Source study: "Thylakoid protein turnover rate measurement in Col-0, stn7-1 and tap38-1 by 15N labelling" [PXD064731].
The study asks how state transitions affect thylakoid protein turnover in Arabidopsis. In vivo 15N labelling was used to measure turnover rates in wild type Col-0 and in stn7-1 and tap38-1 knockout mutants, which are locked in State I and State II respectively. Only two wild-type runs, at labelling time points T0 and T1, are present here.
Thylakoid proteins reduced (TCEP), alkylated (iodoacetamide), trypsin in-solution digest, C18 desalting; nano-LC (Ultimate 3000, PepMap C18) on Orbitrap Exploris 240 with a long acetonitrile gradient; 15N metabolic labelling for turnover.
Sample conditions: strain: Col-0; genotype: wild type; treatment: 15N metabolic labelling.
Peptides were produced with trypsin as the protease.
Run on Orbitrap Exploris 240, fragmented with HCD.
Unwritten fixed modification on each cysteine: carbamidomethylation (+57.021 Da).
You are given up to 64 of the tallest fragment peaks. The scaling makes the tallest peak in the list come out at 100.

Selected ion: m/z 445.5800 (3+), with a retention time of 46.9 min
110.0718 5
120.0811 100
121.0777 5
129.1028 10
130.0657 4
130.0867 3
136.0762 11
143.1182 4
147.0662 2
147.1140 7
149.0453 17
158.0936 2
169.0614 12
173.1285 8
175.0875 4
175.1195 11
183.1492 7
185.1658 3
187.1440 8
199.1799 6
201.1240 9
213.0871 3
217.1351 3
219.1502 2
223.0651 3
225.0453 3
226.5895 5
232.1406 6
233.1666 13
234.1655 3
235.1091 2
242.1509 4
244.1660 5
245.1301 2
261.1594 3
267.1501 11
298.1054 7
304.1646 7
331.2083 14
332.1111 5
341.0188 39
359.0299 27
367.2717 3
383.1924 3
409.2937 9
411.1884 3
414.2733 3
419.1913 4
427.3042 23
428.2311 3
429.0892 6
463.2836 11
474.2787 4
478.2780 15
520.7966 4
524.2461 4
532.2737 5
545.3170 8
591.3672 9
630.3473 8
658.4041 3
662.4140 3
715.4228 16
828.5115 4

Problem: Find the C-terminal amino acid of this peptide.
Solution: Residue: arginine (R).

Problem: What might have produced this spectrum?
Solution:
* FFDPLGLAGKNR, secure, 99%

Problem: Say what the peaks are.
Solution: 120.0811 Imm-F; 158.0936 y1-NH3; 175.1195 y1; 242.1509 int GLA; 267.1501 a2; 383.1924 int DPLG; 463.2836 y9++; 474.2787 y4; 520.7966 y10++; 545.3170 y5; 658.4041 y6; 715.4228 y7; 828.5115 y8

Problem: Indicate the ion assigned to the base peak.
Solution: m/z 120.0811: Imm-F, the immonium ion of phenylalanine.

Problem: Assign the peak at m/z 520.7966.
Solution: Peak at m/z 520.7966, assigned y10++: the last 10 residues (DPLGLAGKNR), charge 2+.

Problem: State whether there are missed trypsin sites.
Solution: 1, namely after K10.